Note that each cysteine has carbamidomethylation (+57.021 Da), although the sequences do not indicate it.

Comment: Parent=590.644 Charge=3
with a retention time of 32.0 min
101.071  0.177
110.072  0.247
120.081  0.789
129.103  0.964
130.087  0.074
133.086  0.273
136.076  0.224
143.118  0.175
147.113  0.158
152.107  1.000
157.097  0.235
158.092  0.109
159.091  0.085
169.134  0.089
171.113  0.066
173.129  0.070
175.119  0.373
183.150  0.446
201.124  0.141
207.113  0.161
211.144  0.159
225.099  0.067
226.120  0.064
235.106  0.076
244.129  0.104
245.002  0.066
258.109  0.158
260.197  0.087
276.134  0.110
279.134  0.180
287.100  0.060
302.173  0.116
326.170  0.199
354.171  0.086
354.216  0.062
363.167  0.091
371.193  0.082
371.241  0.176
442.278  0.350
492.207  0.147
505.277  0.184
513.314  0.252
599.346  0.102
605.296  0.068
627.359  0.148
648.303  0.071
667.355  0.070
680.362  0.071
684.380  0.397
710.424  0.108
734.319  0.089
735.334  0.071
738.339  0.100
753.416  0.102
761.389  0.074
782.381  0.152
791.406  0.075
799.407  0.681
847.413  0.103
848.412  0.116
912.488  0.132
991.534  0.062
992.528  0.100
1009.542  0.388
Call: GVSFQELPIDGNAAK[Crotonyl]R
Est. probability: 0.99
Chemical formula: C78H124N22O25 | Theoretical neutral mass: 1768.9108 Da | Matched intensity: 62% | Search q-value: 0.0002 | From protein: Glutaredoxin 3 (grxC, P0AC64) | Location: 26-41 | Organism: Escherichia coli | Observed mass: 1768.910 Da | Residues whose order the peaks leave open: G1-V2, F4-E6
Matched peaks: 101.071 immonium Q | 120.081 immonium F | 129.103 a2 | 157.097 b2 | 158.092 y1-NH3 | 175.119 y1 | 183.150 internal LP-CO | 211.144 internal LP | 226.120 b3-H2O | 244.129 b3 | 258.109 internal QE | 276.134 internal FQ | 287.100 internal DGN | 326.170 internal PID | 354.216 y2-NH3 | 363.167 internal SFQ | 371.193 internal QEL | 371.241 y2 | 442.278 y3 | 492.207 internal SFQE | 505.277 y9 2+ | 513.314 y4 | 627.359 y5 | 648.303 b6 | 667.355 y6-NH3 | 684.380 y6 | 761.389 b7 | 782.381 y7-NH3 | 799.407 y7 | 912.488 y8 | 991.534 y9-H2O | 1009.542 y9

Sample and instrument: The sample derives from Escherichia coli. Recorded for this sample: material: whole-cell protein; genotype: wild type; extract: crotonyl-lysine peptide enrichment. Cleavage enzyme: trypsin. These are HCD spectra acquired on Q Exactive.